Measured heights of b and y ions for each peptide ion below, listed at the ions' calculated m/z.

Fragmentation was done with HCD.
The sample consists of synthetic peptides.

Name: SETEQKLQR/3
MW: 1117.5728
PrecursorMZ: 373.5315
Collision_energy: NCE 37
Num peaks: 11
175.119 750 y1+
217.082 223 b2+
272.682 47 y4++
303.178 650 y2+
336.711 15 y5++
401.233 18 y6++
416.262 999 y3+
451.756 28 y7++
544.357 642 y4+
672.415 500 y5+
801.458 120 y6+

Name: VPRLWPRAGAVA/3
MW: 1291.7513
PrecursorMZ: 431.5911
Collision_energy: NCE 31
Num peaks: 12
189.123 27 y2+
353.230 31 b3+
375.227 19 b6++
453.277 40 b7++
517.306 147 b9++
544.320 40 y6+
552.825 999 b10++
597.349 125 y11++
602.359 238 b11++
641.373 35 y7+
652.393 59 b5+
1104.642 37 b10+

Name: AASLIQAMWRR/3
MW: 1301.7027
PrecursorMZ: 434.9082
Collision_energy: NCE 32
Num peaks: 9
143.081 223 b2+
175.119 685 y1+
424.221 217 y6++
480.763 490 y7++
537.305 215 y8++
580.821 999 y9++
616.340 273 y10++
719.377 36 y5+
847.436 60 y6+

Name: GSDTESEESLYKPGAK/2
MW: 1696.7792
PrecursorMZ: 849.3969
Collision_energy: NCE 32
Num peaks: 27
145.061 38 b2+
147.113 42 y1+
218.150 58 y2+
260.088 56 b3+
275.171 63 y3+
361.135 124 b4+
372.224 999 y4+
490.178 55 b5+
496.774 14 y9++
500.319 284 y5+
577.210 27 b6+
604.812 42 y11++
663.382 170 y6+
669.333 27 y12++
706.253 26 b7+
719.857 50 y13++
776.466 103 y7+
777.370 17 y14++
863.499 275 y8+
922.327 17 b9+
992.541 220 y9+
1035.411 15 b10+
1121.584 158 y10+
1198.475 14 b11+
1208.616 351 y11+
1337.658 90 y12+
1438.706 29 y13+

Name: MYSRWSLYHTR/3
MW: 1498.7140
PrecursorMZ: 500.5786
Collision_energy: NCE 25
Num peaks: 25
175.119 21 y1+
207.116 52 y3++
276.167 42 y2+
288.648 87 y4++
295.111 51 b2+
345.190 22 y5++
362.665 10 b5++
382.143 5 b3+
388.706 9 y6++
406.181 29 b6++
413.226 186 y3+
462.723 17 b7++
538.244 8 b4+
559.796 23 y8++
576.289 187 y4+
603.312 697 y9++
612.785 11 b9++
663.308 7 b10++
684.844 999 y10++
689.373 42 y5+
724.324 9 b5+
776.405 15 y6+
811.356 60 b6+
924.440 103 b7+
1087.503 31 b8+

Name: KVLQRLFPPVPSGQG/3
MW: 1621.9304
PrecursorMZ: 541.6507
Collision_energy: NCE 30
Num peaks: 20
204.098 44 y2+
228.171 7 b2+
261.119 23 y3+
341.255 4 b3+
348.151 9 y4+
443.287 64 b7++
445.204 115 y5+
469.313 5 b4+
491.813 184 b8++
540.340 276 b9++
589.874 999 b10++
625.414 6 b5+
638.400 70 b11++
681.916 124 b12++
710.427 90 b13++
738.378 9 y8+
774.456 11 b14++
885.567 124 b7+
982.620 11 b8+
1178.741 70 b10+

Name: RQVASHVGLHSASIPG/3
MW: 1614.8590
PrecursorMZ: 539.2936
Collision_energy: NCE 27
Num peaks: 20
173.092 999 y2+
286.176 11 y3+
340.185 21 b6++
389.720 8 b7++
418.230 4 b8++
444.245 128 y5+
455.272 5 b4+
474.772 9 b9++
542.305 6 b5+
543.302 85 b10++
586.818 68 b11++
622.336 143 b12++
665.852 467 b13++
666.357 280 y14++
679.363 18 b6+
722.394 251 b14++
778.432 19 b7+
835.453 6 b8+
948.537 27 b9+
1085.596 4 b10+

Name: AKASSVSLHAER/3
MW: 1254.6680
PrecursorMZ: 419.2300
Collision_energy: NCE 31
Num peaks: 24
175.119 473 y1+
200.139 230 b2+
256.632 352 y4++
271.176 56 b3+
304.162 84 y2+
313.174 94 y5++
316.174 12 b7++
356.690 329 y6++
358.208 18 b4+
375.199 512 y3+
406.225 233 y7++
441.246 39 b9++
449.741 323 y8++
493.257 446 y9++
512.258 857 y4+
528.775 526 y10++
544.309 24 b6+
592.823 53 y11++
625.342 303 y5+
712.374 999 y6+
744.425 16 b8+
811.442 202 y7+
898.474 217 y8+
985.506 53 y9+

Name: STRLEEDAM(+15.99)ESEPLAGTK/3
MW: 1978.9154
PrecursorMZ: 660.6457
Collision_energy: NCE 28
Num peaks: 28
147.113 67 y1+
189.087 44 b2+
248.160 31 y2+
293.682 180 y6++
305.182 197 y3+
345.188 41 b3+
376.219 176 y4+
416.196 86 b7++
451.714 243 b8++
458.272 53 b4+
489.303 49 y5+
525.232 210 b9++
539.758 162 y10++
575.276 39 y11++
586.356 999 y6+
589.753 74 b10++
715.398 247 y7+
716.357 182 b6+
802.430 653 y8+
831.384 516 b7+
896.425 36 y16++
902.421 868 b8+
931.473 575 y9+
1049.457 212 b9+
1078.509 66 y10+
1178.499 81 b10+
1265.531 19 b11+
1394.574 47 b12+

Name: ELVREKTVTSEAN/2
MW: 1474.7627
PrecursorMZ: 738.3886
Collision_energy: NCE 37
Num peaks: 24
133.061 999 y1+
204.098 617 y2+
243.134 411 b2+
333.140 54 y3+
342.202 44 b3+
420.173 68 y4+
428.748 155 b7++
478.282 66 b8++
498.303 269 b4+
521.220 50 y5+
528.806 66 b9++
572.322 115 b10++
627.346 249 b5+
636.843 124 b11++
672.362 99 b12++
755.441 386 b6+
856.489 263 b7+
955.557 375 b8+
1056.605 190 b9+
1134.575 25 y10+
1143.637 110 b10+
1233.643 17 y11+
1272.679 200 b11+
1343.717 34 b12+

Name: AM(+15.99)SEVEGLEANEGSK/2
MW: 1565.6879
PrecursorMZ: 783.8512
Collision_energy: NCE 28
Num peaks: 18
147.113 68 y1+
219.080 513 b2+
234.145 45 y2+
291.166 135 y3+
306.112 152 b3+
420.209 99 y4+
435.154 336 b4+
605.289 265 y6+
663.265 92 b6+
734.332 435 y7+
748.333 46 y14++
833.371 93 b8+
847.416 162 y8+
904.437 910 y9+
1033.480 999 y10+
1132.548 540 y11+
1261.591 145 y12+
1348.623 726 y13+